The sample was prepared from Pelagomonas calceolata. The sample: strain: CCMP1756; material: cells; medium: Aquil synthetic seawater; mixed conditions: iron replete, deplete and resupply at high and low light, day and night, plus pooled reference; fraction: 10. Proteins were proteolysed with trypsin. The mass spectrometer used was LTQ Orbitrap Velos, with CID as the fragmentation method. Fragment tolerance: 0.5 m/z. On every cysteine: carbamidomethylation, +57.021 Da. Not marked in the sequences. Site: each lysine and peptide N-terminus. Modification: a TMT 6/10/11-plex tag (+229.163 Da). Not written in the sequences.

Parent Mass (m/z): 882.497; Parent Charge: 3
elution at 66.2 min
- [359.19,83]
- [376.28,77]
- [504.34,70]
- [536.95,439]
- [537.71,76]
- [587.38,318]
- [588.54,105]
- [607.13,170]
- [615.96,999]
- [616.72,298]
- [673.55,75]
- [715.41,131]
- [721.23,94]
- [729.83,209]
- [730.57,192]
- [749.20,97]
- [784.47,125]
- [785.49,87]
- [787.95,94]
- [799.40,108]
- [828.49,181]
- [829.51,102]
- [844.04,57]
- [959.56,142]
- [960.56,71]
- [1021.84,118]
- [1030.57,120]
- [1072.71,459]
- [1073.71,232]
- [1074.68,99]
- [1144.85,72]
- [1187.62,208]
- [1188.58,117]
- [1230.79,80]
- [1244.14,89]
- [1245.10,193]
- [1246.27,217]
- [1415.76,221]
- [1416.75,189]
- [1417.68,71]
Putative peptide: EIDQLMIDLDGTPNKQK
Confidence: 99%
Modified residues: only the fixed ones | Theoretical neutral mass: 2644.4714 Da | Intensity explained: 68% | Backbone bonds with an ion: 11 of 16 | Observed mass: 2644.469 Da | Residues the ladder does not order: I2-D3, I7-D8, G11-T12, P13-K15
Matched peaks:
- [359.19,83] <b1>
- [376.28,77] <y1>
- [504.34,70] <y2>
- [536.95,439] <y5^2 or b7^2>
- [537.71,76] <?>
- [587.38,318] <b3>
- [588.54,105] <b3 M+1>
- [607.13,170] <?>
- [615.96,999] <y7^2>
- [616.72,298] <?>
- [673.55,75] <y8^2>
- [715.41,131] <b4>
- [721.23,94] <?>
- [729.83,209] <y9^2>
- [730.57,192] <?>
- [749.20,97] <?>
- [784.47,125] <?>
- [785.49,87] <?>
- [787.95,94] <?>
- [799.40,108] <?>
- [828.49,181] <b5>
- [829.51,102] <b5 M+1>
- [844.04,57] <y11^2>
- [959.56,142] <b6>
- [960.56,71] <b6 M+1>
- [1021.84,118] <?>
- [1030.57,120] <y14^2>
- [1072.71,459] <y5>
- [1073.71,232] <y5 M+1>
- [1074.68,99] <?>
- [1144.85,72] <?>
- [1187.62,208] <b8>
- [1188.58,117] <b8 M+1>
- [1230.79,80] <y7>
- [1244.14,89] <?>
- [1245.10,193] <?>
- [1246.27,217] <?>
- [1415.76,221] <b10>
- [1416.75,189] <b10 M+1>
- [1417.68,71] <?>